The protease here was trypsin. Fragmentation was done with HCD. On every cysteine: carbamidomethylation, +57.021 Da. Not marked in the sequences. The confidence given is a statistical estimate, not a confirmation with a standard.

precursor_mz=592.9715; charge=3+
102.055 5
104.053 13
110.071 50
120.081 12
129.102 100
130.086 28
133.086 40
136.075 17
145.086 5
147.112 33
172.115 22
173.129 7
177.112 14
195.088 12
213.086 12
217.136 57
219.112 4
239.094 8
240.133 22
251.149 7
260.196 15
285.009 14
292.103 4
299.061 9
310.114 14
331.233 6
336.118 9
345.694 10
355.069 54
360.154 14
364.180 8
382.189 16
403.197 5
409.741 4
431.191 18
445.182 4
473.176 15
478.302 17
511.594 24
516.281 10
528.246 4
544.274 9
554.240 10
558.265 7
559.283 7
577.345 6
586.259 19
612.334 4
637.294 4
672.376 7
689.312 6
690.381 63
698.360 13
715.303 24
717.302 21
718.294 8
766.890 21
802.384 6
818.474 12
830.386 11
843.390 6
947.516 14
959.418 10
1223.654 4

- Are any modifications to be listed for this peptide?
  None to report.

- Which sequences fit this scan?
  MIHGDYIEKPDFALK
Reliability: 99%

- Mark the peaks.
  - 129.102: y1-H2O
- 690.381: y6
- 217.136: a2
- 110.071: Imm-H
- 147.112: y1
- 130.086: y1-NH3
- 511.594: y13+++
- 766.890: y13++
- 717.302: b6
- 431.191: int(PDFA)
- 478.302: y4
- 136.075: Imm-Y
- 382.189: b3
- 260.196: y2
- 473.176: int(HGDY)
- 360.154: int(PDF)
- 310.114: int(HGD)
- 947.516: y8
- 698.360: y12++
- 104.053: Imm-M
- 195.088: int(HG)
- 213.086: int(PD)
- 120.081: Imm-F
- 818.474: y7
- 830.386: b7
- 554.240: b5
- 959.418: b8
- 345.694: y6++
- 336.118: int(GDY)
- 544.274: int(PDFAL)
- 364.180: b3-H2O
- 251.149: int(IH)
- 672.376: y6-H2O
- 331.233: y3
- 102.055: Imm-E
- 219.112: int(FA)
- 612.334: y10++
- 409.741: y7++
- 1223.654: y10